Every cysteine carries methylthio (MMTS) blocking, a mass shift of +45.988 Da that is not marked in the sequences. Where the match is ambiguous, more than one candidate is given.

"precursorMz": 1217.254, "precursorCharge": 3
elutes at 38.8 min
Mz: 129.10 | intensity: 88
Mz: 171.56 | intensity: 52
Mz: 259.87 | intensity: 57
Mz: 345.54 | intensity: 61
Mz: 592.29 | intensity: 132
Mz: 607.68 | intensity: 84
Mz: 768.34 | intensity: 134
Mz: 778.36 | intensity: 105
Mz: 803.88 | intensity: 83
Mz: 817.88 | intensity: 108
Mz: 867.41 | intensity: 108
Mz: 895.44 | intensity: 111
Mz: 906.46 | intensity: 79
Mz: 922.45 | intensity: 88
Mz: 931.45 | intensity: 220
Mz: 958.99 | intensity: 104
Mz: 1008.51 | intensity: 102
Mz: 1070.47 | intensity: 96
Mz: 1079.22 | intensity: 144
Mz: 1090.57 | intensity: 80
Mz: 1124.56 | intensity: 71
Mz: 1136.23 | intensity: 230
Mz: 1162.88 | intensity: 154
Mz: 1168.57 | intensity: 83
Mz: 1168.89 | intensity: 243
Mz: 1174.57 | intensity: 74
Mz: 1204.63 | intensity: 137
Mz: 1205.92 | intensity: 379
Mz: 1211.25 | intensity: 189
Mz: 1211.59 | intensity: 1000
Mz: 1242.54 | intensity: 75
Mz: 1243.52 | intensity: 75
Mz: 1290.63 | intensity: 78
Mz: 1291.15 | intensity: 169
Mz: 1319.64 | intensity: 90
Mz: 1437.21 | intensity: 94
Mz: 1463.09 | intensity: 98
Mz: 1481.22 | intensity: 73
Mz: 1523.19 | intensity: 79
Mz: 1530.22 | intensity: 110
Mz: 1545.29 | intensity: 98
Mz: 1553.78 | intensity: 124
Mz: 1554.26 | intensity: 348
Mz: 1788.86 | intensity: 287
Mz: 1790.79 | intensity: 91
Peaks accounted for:
592.29 y6
778.36 y8
906.46 y9
1090.57 y11
1319.64 y13
1788.86 y18
958.99 y19^2
1204.63 y24^2
1290.63 y26^2
1553.78 y31^2
1070.47 b10
1242.54 b12
768.34 b15^2
817.88 b16^2
867.41 b17^2
931.45 b18^2
1008.51 b20^2
129.10 y1-H2O
1545.29 y31-NH3^2
922.45 b18-H2O^2
1211.25 precursor-H2O^3
1211.59 precursor-NH3^3
Best candidate: EDGNKPGKEDGN(deam)GVHVVKPGDTVNDIAKAN(deam)GTTADK
Match confidence: good, 90%
Modifications: deamidation on N12 and deamidation on N30
Elemental formula: C151H245N45O60
Explained intensity: 54%
Bond coverage: 13 of 35
Protein match: Immunoglobulin G-binding protein A (spa, P38507)
Position in protein: 401-436
Organism: Staphylococcus aureus
Measured neutral mass: 3648.740 Da
Stretches of unproven order: E1-K5, P6-D10, G11-N12, G13-H15, P19-G20, D21-V23, N24-D25, I26-A27, A29-N30, G31-K36

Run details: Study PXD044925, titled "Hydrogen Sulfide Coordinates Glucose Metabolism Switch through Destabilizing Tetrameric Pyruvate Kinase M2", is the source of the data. The sample under study is from Homo sapiens. The peptides come from proteins digested with trypsin. These are HCD spectra.